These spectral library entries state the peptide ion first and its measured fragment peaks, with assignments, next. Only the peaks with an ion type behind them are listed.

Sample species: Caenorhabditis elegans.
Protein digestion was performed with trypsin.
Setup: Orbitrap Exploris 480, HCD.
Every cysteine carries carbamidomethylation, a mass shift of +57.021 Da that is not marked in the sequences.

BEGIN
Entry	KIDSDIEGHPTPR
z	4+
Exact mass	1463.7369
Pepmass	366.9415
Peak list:
158.093 | 5 = y1-NH3
175.118 | 33 = y1
255.145 | 9 = y2-NH3
272.171 | 13 = y2
304.168 | 14 = y5 2+
306.117 | 18 = int. EGH-H2O
324.129 | 14 = int. EGH
332.677 | 18 = y6 2+
357.211 | 8 = b3
388.194 | 31 = y7-H2O 2+
397.197 | 22 = y7 2+
426.235 | 18 = b4-H2O
444.238 | 10 = b4
452.255 | 8 = y4-H2O
453.741 | 10 = y8 2+
454.246 | 10 = y8 2+ isotope
470.269 | 100 = y4
531.275 | 6 = a5
541.256 | 7 = b5-H2O
559.267 | 39 = b5
607.323 | 6 = y5
664.357 | 5 = y6
END
Conf.: almost certain, 99%

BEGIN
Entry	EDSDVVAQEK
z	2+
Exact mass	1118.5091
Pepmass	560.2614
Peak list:
129.101 | 20 = y1-H2O
130.085 | 13 = y1-NH3
147.112 | 40 = y1
171.112 | 9 = int. VA
175.071 | 3 = int. DS-CO
199.143 | 4 = int. VV
203.066 | 10 = int. DS
217.081 | 14 = a2
227.065 | 30 = b2-H2O
245.076 | 15 = b2
258.108 | 5 = int. QE
258.144 | 16 = y2-H2O
276.154 | 23 = y2
299.171 | 6 = int. VAQ
302.133 | 5 = int. SDV
314.095 | 11 = b3-H2O
329.143 | 8 = int. AQE
386.203 | 9 = y3-H2O
387.186 | 12 = y3-NH3
404.211 | 14 = y3
428.212 | 5 = int. VAQE
429.123 | 48 = b4-H2O
447.134 | 7 = b4
457.239 | 5 = y4-H2O
458.221 | 4 = y4-NH3
475.248 | 83 = y4
528.192 | 15 = b5-H2O
574.317 | 100 = y5
673.385 | 32 = y6
788.411 | 21 = y7
875.443 | 34 = y8
990.470 | 7 = y9
END
Conf.: almost certain, 99%

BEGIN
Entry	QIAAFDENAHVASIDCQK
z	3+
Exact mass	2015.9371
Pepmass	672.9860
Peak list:
120.080 | 30 = Imm-F
129.101 | 14 = y1-H2O
130.085 | 8 = y1-NH3
133.042 | 5 = Imm-C(cam)
143.081 | 9 = int. AA
147.112 | 15 = y1
214.154 | 100 = a2
224.139 | 17 = b2-H2O
225.123 | 9 = b2-NH3
235.106 | 3 = int. FD-CO
237.133 | 3 = int. HV
242.148 | 25 = b2
257.160 | 8 = y2-H2O
258.144 | 7 = y2-NH3
263.101 | 5 = int. FD
275.172 | 4 = y2
289.093 | 3 = int. CQ
295.176 | 10 = b3-H2O
296.158 | 55 = b3-NH3
313.186 | 11 = b3
334.137 | 3 = int. AFD
366.212 | 7 = b4-H2O
367.196 | 14 = b4-NH3
405.178 | 3 = int. AAFD
435.199 | 27 = y3
529.254 | 13 = y9 2+
540.246 | 20 = b10-H2O 2+
550.228 | 21 = y4
564.777 | 6 = y10 2+
589.779 | 5 = b11-H2O 2+
621.796 | 6 = y11 2+
622.292 | 8 = y11 2+ isotope
625.300 | 4 = b12-H2O 2+
625.803 | 4 = b12-H2O 2+ isotope
628.308 | 4 = b6-H2O
663.305 | 7 = y5
666.980 | 43 = p-H2O 3+
669.299 | 4 = b13-NH3 2+
677.309 | 7 = y12-H2O 2+
686.317 | 19 = y12 2+
734.819 | 4 = y13-H2O 2+
743.828 | 39 = y13 2+
750.342 | 22 = y6
757.346 | 5 = b7-H2O
783.365 | 4 = b15-NH3 2+
783.865 | 6 = b15-NH3 2+ isotope
808.850 | 6 = y14-NH3 2+
817.362 | 49 = y14 2+
821.378 | 63 = y7
844.367 | 6 = y15-NH3 2+
852.884 | 26 = y15 2+
871.389 | 8 = b8-H2O
879.893 | 4 = y16-NH3 2+
880.389 | 7 = y16-NH3 2+ isotope
888.401 | 48 = y16 2+
920.448 | 40 = y8
926.913 | 3 = b17-H2O 2+
927.418 | 6 = b17-NH3 2+
942.427 | 20 = b9-H2O
1057.505 | 22 = y9
1128.551 | 7 = y10
1242.595 | 4 = y11
END
Conf.: almost certain, 99%